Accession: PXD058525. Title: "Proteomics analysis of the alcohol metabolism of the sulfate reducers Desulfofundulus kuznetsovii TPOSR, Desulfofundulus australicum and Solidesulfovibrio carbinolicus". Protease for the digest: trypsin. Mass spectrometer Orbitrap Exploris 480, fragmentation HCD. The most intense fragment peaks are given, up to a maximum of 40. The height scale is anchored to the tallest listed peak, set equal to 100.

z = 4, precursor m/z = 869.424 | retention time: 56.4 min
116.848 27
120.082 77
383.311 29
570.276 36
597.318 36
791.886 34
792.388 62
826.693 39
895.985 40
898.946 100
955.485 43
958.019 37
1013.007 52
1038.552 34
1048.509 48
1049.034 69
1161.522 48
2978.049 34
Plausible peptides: {"LGFDHIFDTDFAADLTIMEEGSEFLDRLTR": "90%"}
Modified residues: none
Formula: C155H232N38O51S
Theoretical neutral mass: 3473.6449 Da
Backbone bonds with an ion: 8 of 29
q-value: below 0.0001
Order not shown by the fragments: L1-H5, I6-D10, F11-A12, T16-I17, M18-E20, G21-R30
Labelled peaks: 120.082 imm. F | 570.276 b5 | 597.318 y10++ | 791.886 y13++ | 792.388 y13++ iso1 | 898.946 y15++ | 955.485 y16++ | 1013.007 y17++ | 1048.509 y18++ | 1161.522 b10